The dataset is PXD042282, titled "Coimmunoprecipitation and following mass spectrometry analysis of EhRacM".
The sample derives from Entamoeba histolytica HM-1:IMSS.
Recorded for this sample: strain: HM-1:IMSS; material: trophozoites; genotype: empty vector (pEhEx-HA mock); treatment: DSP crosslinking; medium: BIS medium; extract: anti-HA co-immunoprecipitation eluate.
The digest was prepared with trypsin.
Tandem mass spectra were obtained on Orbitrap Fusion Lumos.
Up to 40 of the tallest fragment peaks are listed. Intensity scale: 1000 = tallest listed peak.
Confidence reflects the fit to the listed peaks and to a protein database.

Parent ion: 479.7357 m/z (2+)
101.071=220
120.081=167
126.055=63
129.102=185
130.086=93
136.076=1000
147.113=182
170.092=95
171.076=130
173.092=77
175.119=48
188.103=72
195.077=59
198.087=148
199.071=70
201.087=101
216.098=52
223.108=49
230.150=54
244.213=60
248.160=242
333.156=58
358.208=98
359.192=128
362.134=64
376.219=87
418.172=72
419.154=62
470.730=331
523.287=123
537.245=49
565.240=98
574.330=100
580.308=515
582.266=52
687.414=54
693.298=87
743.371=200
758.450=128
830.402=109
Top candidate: QSYGFQTK
Match probability: 99%
Alternative assignments: -
Mods: none
Calculated monoisotopic mass: 957.4556 Da
Precursor mass error: +1.3 ppm
Bonds covered: 7 of 7
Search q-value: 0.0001
Protein match: Small ribosomal subunit protein uS5 (EHI_020280, C4M7U0)
Position in protein: 222-229
Taxon: Entamoeba histolytica
Precursor neutral mass: 957.457 Da
Order not fixed by the main ion series: none
Fragment ions:
147.113 → y1
248.160 → y2
376.219 → y3
523.287 → y4
580.308 → y5
743.371 → y6
830.402 → y7
216.098 → b2
129.102 → y1-H2O
130.086 → y1-NH3
230.150 → y2-H2O
358.208 → y3-H2O
359.192 → y3-NH3
198.087 → b2-H2O
199.071 → b2-NH3
362.134 → b3-NH3
418.172 → b4-H2O
419.154 → b4-NH3
565.240 → b5-H2O
693.298 → b6-H2O
101.071 → a1
188.103 → a2
470.730 → precursor-H2O++
333.156 → internal GFQ
120.081 → F immonium
136.076 → Y immonium